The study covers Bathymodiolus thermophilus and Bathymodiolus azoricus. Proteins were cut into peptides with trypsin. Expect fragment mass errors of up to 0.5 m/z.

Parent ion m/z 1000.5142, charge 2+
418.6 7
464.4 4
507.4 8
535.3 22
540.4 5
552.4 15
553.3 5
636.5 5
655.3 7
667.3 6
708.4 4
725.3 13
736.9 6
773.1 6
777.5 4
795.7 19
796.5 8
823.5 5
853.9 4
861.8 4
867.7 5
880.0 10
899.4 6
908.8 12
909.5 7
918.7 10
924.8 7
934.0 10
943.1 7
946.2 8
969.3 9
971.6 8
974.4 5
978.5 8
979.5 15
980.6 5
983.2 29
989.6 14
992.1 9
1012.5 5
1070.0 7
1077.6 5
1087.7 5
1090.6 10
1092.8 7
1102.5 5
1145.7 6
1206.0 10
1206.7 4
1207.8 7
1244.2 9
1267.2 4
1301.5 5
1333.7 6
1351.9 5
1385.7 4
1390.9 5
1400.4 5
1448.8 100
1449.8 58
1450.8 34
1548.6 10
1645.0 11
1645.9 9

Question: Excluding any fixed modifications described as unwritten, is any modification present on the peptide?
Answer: None to report.

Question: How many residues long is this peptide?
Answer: 19 residues in total.

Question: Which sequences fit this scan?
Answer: LGANPVPMQIAIGAEEDFK [0.99]

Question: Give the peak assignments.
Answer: 795.7 [y7+] | 979.5 [y9+] | 1351.9 [y12+] | 1448.8 [y13+] | 725.3 [y13++] | 1645.0 [y15+] | 880.0 [y16++] | 552.4 [b6+] | 1206.0 [b12+] | 777.5 [y7-H2O+] | 535.3 [b6-NH3+] | 908.8 [y8+ or b9+] | 553.3 [b6+ iso1] | 796.5 [y7+ iso1] | 980.6 [y9+ iso1] | 1449.8 [y13+ iso1] | 1645.9 [y15+ iso1]

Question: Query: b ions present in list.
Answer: b6 and b12.

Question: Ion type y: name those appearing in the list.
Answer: y7, y9, y12, y13, y15 and y16.

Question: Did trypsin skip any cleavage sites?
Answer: The peptide contains none.